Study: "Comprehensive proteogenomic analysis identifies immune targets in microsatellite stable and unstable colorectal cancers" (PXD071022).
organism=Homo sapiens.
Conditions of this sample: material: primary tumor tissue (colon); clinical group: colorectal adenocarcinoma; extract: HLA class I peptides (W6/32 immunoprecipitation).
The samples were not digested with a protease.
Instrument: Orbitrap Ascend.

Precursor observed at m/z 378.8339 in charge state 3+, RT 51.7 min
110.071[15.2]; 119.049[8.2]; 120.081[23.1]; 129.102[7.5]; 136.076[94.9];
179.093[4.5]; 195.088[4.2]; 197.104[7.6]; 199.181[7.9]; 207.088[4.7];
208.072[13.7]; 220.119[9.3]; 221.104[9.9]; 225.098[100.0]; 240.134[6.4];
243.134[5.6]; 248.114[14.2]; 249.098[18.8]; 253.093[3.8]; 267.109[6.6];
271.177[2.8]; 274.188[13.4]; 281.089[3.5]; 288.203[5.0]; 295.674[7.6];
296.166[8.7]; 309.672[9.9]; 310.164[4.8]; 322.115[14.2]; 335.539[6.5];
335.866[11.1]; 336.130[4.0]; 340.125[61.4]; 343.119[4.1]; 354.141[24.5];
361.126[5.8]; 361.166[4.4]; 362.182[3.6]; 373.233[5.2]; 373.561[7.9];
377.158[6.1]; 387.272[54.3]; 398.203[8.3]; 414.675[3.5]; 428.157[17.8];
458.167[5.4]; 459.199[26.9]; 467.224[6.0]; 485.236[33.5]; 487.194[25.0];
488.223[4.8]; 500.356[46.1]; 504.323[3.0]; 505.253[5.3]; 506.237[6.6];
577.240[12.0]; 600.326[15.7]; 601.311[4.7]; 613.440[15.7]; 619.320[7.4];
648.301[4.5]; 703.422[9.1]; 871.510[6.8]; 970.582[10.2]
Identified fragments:
398.20 y3
485.24 y4
648.30 y5
225.10 b2
340.13 b3
487.19 b4
243.13 y2-H2O
467.22 y4-H2O
207.09 b2-H2O
322.12 b3-H2O
197.10 a2
459.20 a4
249.10 int(HE-H2O)
253.09 int(HD)
267.11 int(HE)
336.13 int(SHE-H2O)
354.14 int(SHE)
110.07 Imm-H
120.08 Imm-F
136.08 Imm-Y
Proposed peptides: {"SHDFYSHEL": "confident"}
Theoretical neutral mass: 1133.4778 Da
Precursor mass error: +1.8 ppm
Bond coverage: 5 of 8
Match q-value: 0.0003
Protein match: Mitogen-activated protein kinase kinase kinase 1 (MAP3K1, Q13233)
Taxon: Homo sapiens
Neutral mass: 1133.480 Da
Residues the ladder does not order: S1-H2, H7-L9